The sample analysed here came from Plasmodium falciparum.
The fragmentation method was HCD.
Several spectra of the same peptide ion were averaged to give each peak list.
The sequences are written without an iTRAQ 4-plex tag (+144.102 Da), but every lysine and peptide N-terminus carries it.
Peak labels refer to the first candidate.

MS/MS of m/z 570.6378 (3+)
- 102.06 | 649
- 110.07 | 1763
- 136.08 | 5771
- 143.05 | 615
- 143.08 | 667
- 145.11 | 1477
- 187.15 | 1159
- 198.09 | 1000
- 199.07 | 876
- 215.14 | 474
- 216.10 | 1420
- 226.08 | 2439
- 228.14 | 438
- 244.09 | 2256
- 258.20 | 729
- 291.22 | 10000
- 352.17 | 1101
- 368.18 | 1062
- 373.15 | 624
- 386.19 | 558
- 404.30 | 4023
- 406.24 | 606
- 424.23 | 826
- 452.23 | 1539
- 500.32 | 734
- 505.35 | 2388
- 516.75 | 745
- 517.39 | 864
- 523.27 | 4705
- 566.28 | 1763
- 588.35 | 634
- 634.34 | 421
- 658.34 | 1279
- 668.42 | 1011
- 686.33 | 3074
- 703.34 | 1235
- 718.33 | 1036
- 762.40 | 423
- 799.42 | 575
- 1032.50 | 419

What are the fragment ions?
291.22: y1+ +K; 404.30: y2+ +I; 505.35: y3+ +T; 668.42: y4+ +Y; 452.23: b3+ +SGY; 523.27: b4+ +A; 686.33: b5+ +Y; 799.42: b6+ +I; 424.23: a3+; 658.34: a5+; 187.15: internal-TI-CO; 215.14: internal-TI; 216.10: internal-NE-CO; 226.08: internal-NE-H2O; 228.14: internal-IN; 244.09: internal-NE; 102.06: imm E; 136.08: imm Y; 145.11: whole tag

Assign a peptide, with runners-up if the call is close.
* SGYAYINEYTIK | confident, 99%

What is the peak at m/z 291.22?
It is y1+ at m/z 291.22: the last residue (K), charge 1+.